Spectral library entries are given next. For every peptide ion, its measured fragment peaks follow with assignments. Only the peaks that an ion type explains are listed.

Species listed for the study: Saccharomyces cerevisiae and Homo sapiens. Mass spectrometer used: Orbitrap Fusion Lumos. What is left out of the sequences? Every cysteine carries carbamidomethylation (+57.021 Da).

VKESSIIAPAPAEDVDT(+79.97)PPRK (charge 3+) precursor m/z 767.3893
169.097	14	internal AP
201.124	5	internal SI
228.171	8	b2
240.135	14	internal APA
249.164	6	y4²⁺
290.684	5	y5-H3PO4²⁺
298.140	12	internal PAE
314.208	5	internal SII
357.214	8	b3
413.168	18	internal PAED
444.247	4	b4
466.231	4	internal PAPAE
497.321	100	y4
580.359	12	y5-H3PO4
581.259	5	internal PAPAED
603.811	25	y11-H3PO4²⁺
627.263	5	internal PAEDVD
644.364	16	b6
652.800	32	y11²⁺
678.336	8	y5
687.857	10	y13-H3PO4²⁺
695.386	13	y6-H3PO4
723.373	4	y14-H3PO4²⁺
734.363	20	y20³⁺
736.845	14	y13²⁺
757.445	14	b7
772.369	9	y14²⁺
793.365	8	y6
794.454	8	y7-H3PO4
828.485	32	b8
892.429	7	y7
909.482	11	y8-H3PO4
996.574	27	b10
1007.457	11	y8
1038.524	6	y9-H3PO4
1109.559	7	y10-H3PO4
1118.489	6	y9-H2O
1136.500	7	y9
1206.614	19	y11-H3PO4
1304.589	19	y11
1374.703	14	y13-H3PO4
1472.678	15	y13
1543.717	4	y14
Estimated confidence: 99%

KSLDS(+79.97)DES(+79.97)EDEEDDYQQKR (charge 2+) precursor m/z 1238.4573
175.119	38	y1
198.124	4	b2-H2O
303.215	12	y2
329.220	5	b3
426.236	7	b4-H2O
431.274	16	y3
444.246	34	b4
513.267	8	b5-H3PO4
559.334	12	y4
628.295	27	b6-H3PO4
722.396	57	y5
726.270	10	b6
757.338	13	b7-H3PO4
819.417	4	y6-H2O
837.423	42	y6
855.316	5	b7
924.338	4	b8-H3PO4
935.425	6	y7-NH3
952.450	19	y7
1025.361	4	y16-H3PO4²⁺
1053.387	5	b9-H3PO4
1063.490	4	y8-H2O
1081.494	20	y8
1125.431	4	y18-H3PO4²⁺
1125.936	6	y18-H3PO4²⁺ M+1
1168.403	7	b10-H3PO4
1189.472	61	prec-H3PO4²⁺
1189.973	100	prec-H3PO4²⁺ M+1
1192.524	9	y9-H2O
1210.537	37	y9
1307.548	5	y10-H2O
1325.564	19	y10
1436.598	6	y11-H2O
1454.605	10	y11
1523.625	20	y12-H3PO4
1652.668	23	y13-H3PO4
1656.550	5	b14-H3PO4
1934.709	7	y15-H3PO4
Estimated confidence: 99%

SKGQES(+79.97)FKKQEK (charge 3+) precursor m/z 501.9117
129.103	79	y1-H2O
130.087	3	y1-NH3
147.113	7	y1
186.088	6	internal GQ
198.124	4	b2-H2O
199.108	3	b2-NH3
216.135	14	b2
230.114	2	internal QE-CO
258.110	1	internal QE
258.146	3	y2-H2O
276.156	2	y2
315.132	1	internal GQE
386.205	2	y3-H2O
387.189	2	y3-NH3
404.215	3	y3
404.242	3	y6²⁺
438.752	2	y7-H3PO4²⁺
469.254	77	prec-H3PO4³⁺
472.902	1	y11³⁺
514.299	2	y4-H2O
532.311	9	y4
565.805	1	b10-H3PO4²⁺
567.304	2	y9-H3PO4²⁺
595.814	100	y10-H3PO4²⁺
599.281	1	b6-H3PO4
630.325	3	b11-H3PO4²⁺
635.798	2	y10-H2O²⁺
644.802	13	y10²⁺
659.861	3	y11-H3PO4²⁺
660.408	2	y5
746.349	1	b7-H3PO4
807.474	1	y6
876.496	1	y7-H3PO4
1005.537	7	y8-H3PO4
Estimated confidence: 99%

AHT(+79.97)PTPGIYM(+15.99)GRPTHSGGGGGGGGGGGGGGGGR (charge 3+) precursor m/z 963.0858
175.119	10	y1
181.109	13	a2
199.109	4	internal PT
209.104	100	b2
292.141	57	b3-H3PO4
390.119	28	b3
570.211	12	b5-H2O
631.294	5	y9
802.354	4	y12
916.410	7	y14
930.433	22	prec-H3PO4³⁺
984.943	9	y25-CH4SO²⁺
985.457	7	y25-CH4SO²⁺ M+1
1016.941	6	y25²⁺
1017.450	10	y25²⁺ M+1
1018.441	3	b9
1041.497	5	y26-CH4SO²⁺
1069.998	6	y27-CH4SO²⁺
1073.482	6	y26²⁺
1087.464	13	y17
1102.000	4	y27²⁺
1118.524	50	y28-CH4SO²⁺
1141.513	5	y28-H2O²⁺
1142.017	13	y28-NH3²⁺
1150.523	35	y28²⁺
1169.052	5	y29-CH4SO²⁺
1174.499	12	y18
1201.044	5	y29²⁺
1217.575	92	y30-CH4SO²⁺
1240.570	7	y30-H2O²⁺
1241.071	14	y30-NH3²⁺
1249.573	68	y30²⁺
1311.552	4	y19
1509.659	10	y21
Estimated confidence: 95%